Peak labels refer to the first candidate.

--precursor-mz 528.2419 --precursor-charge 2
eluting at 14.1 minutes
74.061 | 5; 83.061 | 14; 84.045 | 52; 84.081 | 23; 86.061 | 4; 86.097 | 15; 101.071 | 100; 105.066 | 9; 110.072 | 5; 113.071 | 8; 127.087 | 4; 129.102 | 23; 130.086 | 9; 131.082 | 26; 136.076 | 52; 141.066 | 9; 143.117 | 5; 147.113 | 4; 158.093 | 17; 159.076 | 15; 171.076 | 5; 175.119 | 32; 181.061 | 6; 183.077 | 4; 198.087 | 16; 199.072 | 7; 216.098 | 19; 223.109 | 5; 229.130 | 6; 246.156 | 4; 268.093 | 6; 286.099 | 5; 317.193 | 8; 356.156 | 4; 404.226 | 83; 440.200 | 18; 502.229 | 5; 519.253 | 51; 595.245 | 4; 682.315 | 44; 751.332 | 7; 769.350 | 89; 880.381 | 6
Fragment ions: 175.119 (y1) | 246.156 (y2) | 317.193 (y3) | 404.226 (y4) | 519.253 (y5) | 682.315 (y6) | 769.350 (y7) | 159.076 (b2) | 158.093 (y1-NH3) | 229.130 (y2-NH3) | 502.229 (y5-NH3) | 751.332 (y7-H2O) | 880.381 (y8-NH3) | 440.200 (y8-H2O++) | 141.066 (b2-H2O) | 356.156 (b4-H2O) | 131.082 (a2) | 198.087 (int SQ-H2O) | 216.098 (int SQ) | 84.045 (immonium Q-NH3) | 101.071 (immonium Q) | 136.076 (immonium Y)
Candidate peptides:
1. ASQSYDSAAR | almost certain
Elemental formula: C42H66N14O18
Neutral mass: 1054.469 Da

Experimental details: Taxonomy: Arabidopsis thaliana. Proteolysis: trypsin. Mass spectrometer Q Exactive HF, fragmentation HCD.